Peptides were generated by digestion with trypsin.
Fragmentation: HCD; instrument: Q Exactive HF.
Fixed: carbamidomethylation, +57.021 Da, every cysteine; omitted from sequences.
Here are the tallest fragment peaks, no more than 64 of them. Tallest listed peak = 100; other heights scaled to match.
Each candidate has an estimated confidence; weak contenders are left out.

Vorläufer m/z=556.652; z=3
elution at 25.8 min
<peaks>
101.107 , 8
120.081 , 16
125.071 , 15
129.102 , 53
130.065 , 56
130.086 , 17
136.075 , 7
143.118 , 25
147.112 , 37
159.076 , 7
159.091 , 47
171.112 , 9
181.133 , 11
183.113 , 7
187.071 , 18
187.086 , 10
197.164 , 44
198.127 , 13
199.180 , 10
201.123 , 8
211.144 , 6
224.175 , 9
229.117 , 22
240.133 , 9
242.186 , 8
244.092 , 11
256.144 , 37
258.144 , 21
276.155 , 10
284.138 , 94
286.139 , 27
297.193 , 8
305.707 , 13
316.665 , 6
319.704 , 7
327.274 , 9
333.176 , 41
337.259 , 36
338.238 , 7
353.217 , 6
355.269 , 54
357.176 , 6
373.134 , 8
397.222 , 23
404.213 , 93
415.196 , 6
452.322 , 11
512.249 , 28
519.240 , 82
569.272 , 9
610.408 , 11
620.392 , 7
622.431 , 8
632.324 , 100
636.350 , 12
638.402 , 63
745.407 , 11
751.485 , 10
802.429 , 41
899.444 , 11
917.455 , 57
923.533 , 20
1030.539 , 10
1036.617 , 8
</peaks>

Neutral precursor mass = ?
Neutral mass = 3 × (m/z − 1.00728) = 1666.934 Da.

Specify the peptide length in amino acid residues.
It contains 15 residues.

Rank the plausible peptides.
KLLPWLDGLLDAGEK
Assignment confidence: firm

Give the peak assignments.
147.112 y1; 276.155 y2; 333.176 y3; 404.213 y4; 519.240 y5; 632.324 y6; 316.665 y6 2+; 745.407 y7; 802.429 y8; 917.455 y9; 1030.539 y10; 242.186 b2; 355.269 b3; 452.322 b4; 638.402 b5; 319.704 b5 2+; 751.485 b6; 923.533 b8; 1036.617 b9; 129.102 y1-H2O; 130.086 y1-NH3; 258.144 y2-H2O; 899.444 y9-H2O; 224.175 b2-H2O; 337.259 b3-H2O; 620.392 b5-H2O; 101.107 a1; 327.274 a3; 610.408 a5; 143.118 internal GL-CO; 159.076 internal DA-CO; 171.112 internal GL; 187.071 internal DA; 201.123 internal LD-CO; 211.144 internal LP; 229.117 internal LD; 244.092 internal DAG; 256.144 internal PW-CO; 284.138 internal PW; 286.139 internal LDG; 357.176 internal LDAG; 373.134 internal DAGE; 397.222 internal LPW; 415.196 internal WLD; 512.249 internal PWLD; 569.272 internal PWLDG; 159.091 imm W

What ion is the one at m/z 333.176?
For m/z 333.176, the assignment is y3: the last 3 residues (GEK), charge 1+.

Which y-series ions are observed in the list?
y1, y2, y3, y4, y5, y6, y7, y8, y9 and y10.